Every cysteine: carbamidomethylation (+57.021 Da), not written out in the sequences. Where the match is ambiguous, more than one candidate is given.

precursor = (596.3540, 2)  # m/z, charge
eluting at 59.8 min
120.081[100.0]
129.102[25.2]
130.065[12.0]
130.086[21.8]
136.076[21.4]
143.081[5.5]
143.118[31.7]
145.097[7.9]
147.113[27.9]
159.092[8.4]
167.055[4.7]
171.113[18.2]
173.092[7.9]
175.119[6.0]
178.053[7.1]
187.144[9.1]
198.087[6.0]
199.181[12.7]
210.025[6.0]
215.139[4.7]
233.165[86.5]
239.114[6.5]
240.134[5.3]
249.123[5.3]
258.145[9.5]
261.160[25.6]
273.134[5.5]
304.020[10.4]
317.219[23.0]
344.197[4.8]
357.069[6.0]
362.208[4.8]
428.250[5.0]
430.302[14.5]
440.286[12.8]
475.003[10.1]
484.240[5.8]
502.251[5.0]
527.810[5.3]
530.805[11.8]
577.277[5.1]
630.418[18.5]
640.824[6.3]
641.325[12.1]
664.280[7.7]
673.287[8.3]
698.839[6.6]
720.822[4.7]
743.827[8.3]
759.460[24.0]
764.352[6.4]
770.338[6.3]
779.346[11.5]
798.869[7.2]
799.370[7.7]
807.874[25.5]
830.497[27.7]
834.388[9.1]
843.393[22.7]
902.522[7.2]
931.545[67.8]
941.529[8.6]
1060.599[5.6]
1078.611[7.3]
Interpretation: LFTAESLIGLK (99%)
PTMs: none
Monoisotopic mass: 1190.6911 Da
Mass error: +2.0 ppm
Protein: Coatomer subunit delta (ARCN1, P48444)
Observed mass: 1190.693 Da
Fragment assignments:
  120.081 imm(F)
  129.102 y1-H2O
  130.086 y1-NH3
  143.118 internal IG-CO
  145.097 internal TA-CO
  147.113 y1
  171.113 internal IG
  173.092 internal TA
  233.165 a2
  249.123 internal FT
  261.160 b2
  317.219 y3
  344.197 b3-H2O
  362.208 b3
  430.302 y4
  530.805 y10-H2O++
  630.418 y6
  759.460 y7
  830.497 y8
  931.545 y9
  1060.599 y10-H2O
  1078.611 y10

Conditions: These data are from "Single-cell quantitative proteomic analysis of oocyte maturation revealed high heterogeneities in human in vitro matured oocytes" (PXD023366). organism=Homo sapiens. Single-cell label-free proteomics compared human oocytes at the germinal vesicle (immature) stage with metaphase II oocytes matured in vitro or in vivo, to describe protein changes during maturation and heterogeneity of in vitro matured oocytes. Several oocytes were often taken from the same donor. Conditions of this sample: material: oocyte (single cell); time: metaphase II; treatment: in vitro maturation. Digestion of the proteins employed trypsin. Mass spectrometer: Q Exactive HF. Fragmentation method: HCD.